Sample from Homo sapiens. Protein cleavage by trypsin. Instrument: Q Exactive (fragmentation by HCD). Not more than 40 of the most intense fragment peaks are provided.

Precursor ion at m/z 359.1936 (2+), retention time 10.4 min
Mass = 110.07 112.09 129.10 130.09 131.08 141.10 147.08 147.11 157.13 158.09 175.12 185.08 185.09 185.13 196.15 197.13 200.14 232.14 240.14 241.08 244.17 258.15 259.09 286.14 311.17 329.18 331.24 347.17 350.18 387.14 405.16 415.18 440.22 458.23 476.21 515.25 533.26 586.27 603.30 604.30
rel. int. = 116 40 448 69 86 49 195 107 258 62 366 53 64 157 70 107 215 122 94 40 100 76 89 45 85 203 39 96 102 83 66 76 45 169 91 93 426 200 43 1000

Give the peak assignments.
147.08 y2, 157.13 a2, 185.13 b2, 311.17 internal AKE-H2O, 329.18 internal AKE, 405.16 y4, 458.23 internal AKEE, 515.25 y5-H2O, 533.26 y5, 604.30 y6

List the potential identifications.
IAKEEGA
Probability: 95%

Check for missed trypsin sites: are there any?
No cut occurred after K3, so the count is 1.

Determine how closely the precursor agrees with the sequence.
The calculated m/z is 359.1925, so the error is +3.0 ppm.